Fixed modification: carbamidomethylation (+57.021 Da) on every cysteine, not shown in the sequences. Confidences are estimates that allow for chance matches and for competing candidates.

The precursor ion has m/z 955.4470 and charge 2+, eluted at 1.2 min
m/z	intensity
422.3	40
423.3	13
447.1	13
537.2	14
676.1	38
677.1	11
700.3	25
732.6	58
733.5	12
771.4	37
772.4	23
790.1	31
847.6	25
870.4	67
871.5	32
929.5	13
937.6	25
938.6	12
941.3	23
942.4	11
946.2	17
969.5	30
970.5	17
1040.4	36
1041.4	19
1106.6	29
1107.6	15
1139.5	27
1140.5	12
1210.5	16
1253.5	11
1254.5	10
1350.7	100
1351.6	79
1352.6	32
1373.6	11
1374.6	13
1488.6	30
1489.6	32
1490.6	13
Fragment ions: y4+ at 422.3, y4+ iso1 at 423.3, b4+ at 447.1, y5+ at 537.2, y12++ at 676.1, y6+ at 700.3, y13++ at 732.6, y7+ at 771.4, y7+ iso1 at 772.4, y14++ at 790.1, y15++ at 847.6, y8+ at 870.4, y8+ iso1 at 871.5, b8+ at 941.3, b8+ iso1 at 942.4, precursor-H2O++ at 946.2, y9+ at 969.5, y9+ iso1 at 970.5, b9+ at 1040.4, b9+ iso1 at 1041.4, y10+ at 1106.6, y10+ iso1 at 1107.6, b10+ at 1139.5, b10+ iso1 at 1140.5, b11+ at 1210.5, y11+ at 1253.5, y11+ iso1 at 1254.5, y12+ at 1350.7, y12+ iso1 at 1351.6, b12+ at 1373.6, b13+ at 1488.6, b13+ iso1 at 1489.6
Ranked matches:
#1 SEDDLPFHVVAYDFGAK | almost certain, 99%
PTMs: none; Chemical formula: C88H124N20O28; Calculated mass: 1908.8894 Da; Explained intensity: 88%; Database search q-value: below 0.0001; Residues whose order the peaks leave open: S1-E2, F14-K17

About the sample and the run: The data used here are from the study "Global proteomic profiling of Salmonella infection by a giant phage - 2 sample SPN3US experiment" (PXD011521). Digestion was done with trypsin. Source instrument: LTQ Orbitrap Velos. Fragment masses are of low resolution, good to about 0.5 m/z.